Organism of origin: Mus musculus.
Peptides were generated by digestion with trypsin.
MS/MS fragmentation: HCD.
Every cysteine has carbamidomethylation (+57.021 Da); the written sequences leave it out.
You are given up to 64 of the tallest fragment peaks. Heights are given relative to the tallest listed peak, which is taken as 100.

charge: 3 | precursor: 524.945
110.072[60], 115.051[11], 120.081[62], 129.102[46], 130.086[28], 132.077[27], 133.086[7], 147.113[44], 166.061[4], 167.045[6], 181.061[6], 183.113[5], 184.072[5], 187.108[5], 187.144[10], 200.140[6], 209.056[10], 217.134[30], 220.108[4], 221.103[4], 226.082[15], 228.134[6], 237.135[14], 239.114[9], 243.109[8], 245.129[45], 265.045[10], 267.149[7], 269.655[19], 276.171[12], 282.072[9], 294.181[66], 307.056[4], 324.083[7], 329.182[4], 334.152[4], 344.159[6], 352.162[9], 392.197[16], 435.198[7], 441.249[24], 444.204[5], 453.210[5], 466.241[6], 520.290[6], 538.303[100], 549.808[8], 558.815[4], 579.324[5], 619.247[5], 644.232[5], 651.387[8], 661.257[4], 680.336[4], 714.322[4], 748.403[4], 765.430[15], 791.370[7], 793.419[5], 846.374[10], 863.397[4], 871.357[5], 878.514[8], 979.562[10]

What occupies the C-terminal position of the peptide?
K, that is, lysine.

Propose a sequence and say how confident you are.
{"NQDVHTINLPFFK": 0.99}

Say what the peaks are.
147.113: y1 +K, 294.181: y2 +F, 441.249: y3 +F, 538.303: y4 +P, 269.655: y4^2+, 651.387: y5 +L, 765.430: y6 +N, 878.514: y7 +I, 979.562: y8 +T, 558.815: y9^2+ +H, 243.109: b2 +NQ, 129.102: y1-18, 130.086: y1-17, 276.171: y2-18, 520.290: y4-18, 748.403: y6-17, 549.808: y9-18^2+, 226.082: b2-17, 791.370: b7-17, 453.210: b8-17^2+, 200.140: int(IN-28), 217.134: int(PF-28), 221.103: int(HT-18), 228.134: int(IN), 237.135: int(VH), 239.114: int(HT), 245.129: int(PF), 329.182: int(TIN), 352.162: int(DVH), 392.197: int(PFF), 466.241: int(HTIN), 110.072: immonium H, 120.081: immonium F

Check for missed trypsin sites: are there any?
There are none.

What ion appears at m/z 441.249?
The signal at m/z 441.249 corresponds to y3, namely the last 3 residues (FFK), charge 1+.